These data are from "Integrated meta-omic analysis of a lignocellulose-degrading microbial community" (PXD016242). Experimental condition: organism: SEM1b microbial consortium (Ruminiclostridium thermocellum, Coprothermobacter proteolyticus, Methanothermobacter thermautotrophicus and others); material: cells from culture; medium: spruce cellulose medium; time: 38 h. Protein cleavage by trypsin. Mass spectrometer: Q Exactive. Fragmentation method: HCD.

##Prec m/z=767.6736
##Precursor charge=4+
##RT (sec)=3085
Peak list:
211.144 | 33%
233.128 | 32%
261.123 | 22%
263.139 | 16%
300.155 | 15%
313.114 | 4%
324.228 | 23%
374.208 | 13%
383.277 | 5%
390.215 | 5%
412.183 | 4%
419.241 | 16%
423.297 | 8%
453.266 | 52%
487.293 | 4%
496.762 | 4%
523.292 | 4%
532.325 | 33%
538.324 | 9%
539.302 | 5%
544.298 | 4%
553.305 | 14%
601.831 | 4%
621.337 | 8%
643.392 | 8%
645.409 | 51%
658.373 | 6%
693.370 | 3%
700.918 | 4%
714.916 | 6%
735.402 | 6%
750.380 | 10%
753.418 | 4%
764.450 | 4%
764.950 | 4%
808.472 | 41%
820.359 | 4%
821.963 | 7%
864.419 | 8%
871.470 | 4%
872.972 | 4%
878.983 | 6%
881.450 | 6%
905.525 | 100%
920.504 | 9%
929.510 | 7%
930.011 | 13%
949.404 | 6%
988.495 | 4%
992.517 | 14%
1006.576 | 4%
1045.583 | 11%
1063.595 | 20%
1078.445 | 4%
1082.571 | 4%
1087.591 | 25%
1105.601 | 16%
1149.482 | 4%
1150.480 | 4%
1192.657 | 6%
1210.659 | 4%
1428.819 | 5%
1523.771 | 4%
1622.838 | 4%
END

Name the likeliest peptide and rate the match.
VAEIAHENKIPLIVDNTFGTPYLIRPF (0.99)

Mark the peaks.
{"263.139": "y2+", "419.241": "y3+", "532.325": "y4+", "645.409": "y5+", "808.472": "y6+", "905.525": "y7+", "453.266": "y7++", "1006.576": "y8+", "1063.595": "y9+", "1210.659": "y10+", "300.155": "b3+", "621.337": "b6+", "750.380": "b7+", "864.419": "b8+", "992.517": "b9+", "496.762": "b9++", "1105.601": "b10+", "553.305": "b10++", "601.831": "b11++", "658.373": "b12++", "1428.819": "b13+", "714.916": "b13++", "764.450": "b14++", "821.963": "b15++", "878.983": "b16++", "929.510": "b17++", "1045.583": "y9-H2O+", "523.292": "y9-H2O++", "1192.657": "y10-H2O+", "1087.591": "b10-H2O+", "544.298": "b10-H2O++", "920.504": "b17-H2O++", "211.144": "internal-IP", "233.128": "internal-PY-CO", "261.123": "internal-PY", "324.228": "internal-IPL", "374.208": "internal-PYL", "383.277": "internal-LIR", "423.297": "internal-PLIV", "487.293": "internal-PYLI", "538.324": "internal-PLIVD", "643.392": "internal-PYLIR", "764.950": "b14++ isotope", "930.011": "b17++ isotope"}

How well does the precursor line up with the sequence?
The expected m/z is 767.6708, making the error +3.6 ppm.

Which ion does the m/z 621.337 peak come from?
The peak at m/z 621.337 comes from b6+, that is, the first 6 residues (VAEIAH), charge 1+.